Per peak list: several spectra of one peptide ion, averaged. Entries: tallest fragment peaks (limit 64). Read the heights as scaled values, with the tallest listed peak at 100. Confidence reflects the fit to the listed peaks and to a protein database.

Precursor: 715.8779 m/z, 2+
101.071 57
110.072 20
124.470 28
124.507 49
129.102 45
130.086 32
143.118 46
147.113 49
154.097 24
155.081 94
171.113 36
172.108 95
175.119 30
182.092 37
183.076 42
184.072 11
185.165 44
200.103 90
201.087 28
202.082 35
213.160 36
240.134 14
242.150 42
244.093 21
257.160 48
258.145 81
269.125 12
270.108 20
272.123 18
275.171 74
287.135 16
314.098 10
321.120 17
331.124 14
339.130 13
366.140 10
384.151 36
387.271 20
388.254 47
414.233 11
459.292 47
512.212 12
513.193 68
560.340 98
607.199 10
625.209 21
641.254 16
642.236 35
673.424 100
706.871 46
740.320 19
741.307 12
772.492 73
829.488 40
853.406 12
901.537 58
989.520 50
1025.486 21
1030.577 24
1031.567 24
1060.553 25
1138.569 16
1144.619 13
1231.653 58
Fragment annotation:
- y1, 147.113
- y2, 275.171
- y3, 388.254
- y4, 459.292
- y5, 560.340
- y6, 673.424
- y7, 772.492
- y8, 901.537
- y9, 1030.577
- y10, 1144.619
- y11, 1231.653
- b2, 200.103
- b3, 287.135
- y1-H2O, 129.102
- y1-NH3, 130.086
- y2-H2O, 257.160
- y2-NH3, 258.145
- b2-H2O, 182.092
- b2-NH3, 183.076
- b3-H2O, 269.125
- b3-NH3, 270.108
- b4-NH3, 384.151
- b5-H2O, 512.212
- b5-NH3, 513.193
- b6-H2O, 641.254
- b6-NH3, 642.236
- b7-H2O, 740.320
- b7-NH3, 741.307
- b8-H2O, 853.406
- b10-H2O, 1025.486
- b11-H2O, 1138.569
- a1, 101.071
- a2, 172.108
- p-H2O 2+, 706.871
- internal SN-H2O, 184.072
- internal VI-CO, 185.165
- internal SN, 202.082
- internal VI, 213.160
- internal IQ, 242.150
- internal NE, 244.093
- internal SNE, 331.124
- internal TAIQ, 414.233
- y9 isotope, 1031.567
Proposed sequence: QASNEEVITAIQK
Reliability: high
Chemical formula: C60H103N17O23; Theoretical neutral mass: 1429.7413 Da; Explained intensity: 74%; Backbone bonds with an ion: 11 of 12; From protein: Methylglyoxal reductase DkgA (dkgA, Q46857); Species: Escherichia coli; Residues whose order the peaks leave open: Q1-A2

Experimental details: The material is from Escherichia coli. MS/MS fragmentation: HCD.